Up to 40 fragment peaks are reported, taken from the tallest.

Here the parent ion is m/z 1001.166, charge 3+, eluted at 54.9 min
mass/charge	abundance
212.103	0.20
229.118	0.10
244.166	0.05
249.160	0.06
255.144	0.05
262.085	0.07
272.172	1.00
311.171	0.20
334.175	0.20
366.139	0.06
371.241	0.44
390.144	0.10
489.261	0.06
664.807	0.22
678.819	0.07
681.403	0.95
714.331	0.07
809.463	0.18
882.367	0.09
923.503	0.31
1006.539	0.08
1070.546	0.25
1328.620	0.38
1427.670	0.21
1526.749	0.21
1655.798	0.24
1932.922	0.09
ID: AVYLGELSHDQDVVEYIM(ox)NQPNVVPR - 0.90
PTMs: oxidation on M18
Elemental formula: C132H205N35O43S
Theoretical neutral mass: 3000.4651 Da
Bond coverage: 11 of 25
Taxon: Mus musculus
Assignments: 272.172 is y2 +PR, 371.241 is y3 +V, 681.403 is y6 +PNV, 809.463 is y7 +Q, 923.503 is y8 +N, 1070.546 is y9 +M(ox), 334.175 is b3 +AVY, 1328.620 is b12, 664.807 is b12++, 1427.670 is b13 +V, 714.331 is b13++, 1526.749 is b14 +V, 1655.798 is b15 +E, 255.144 is y2-NH3, 1006.539 is y9-CH4SO, 212.103 is int. PN, 229.118 is int. VE, 262.085 is int. M(ox)N, 311.171 is int. PNV, 390.144 is int. M(ox)NQ

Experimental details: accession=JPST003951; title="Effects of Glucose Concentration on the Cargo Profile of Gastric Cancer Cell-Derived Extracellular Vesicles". Taxonomy: Mus musculus. Digestion was done with trypsin. Acquisition was done on Q Exactive.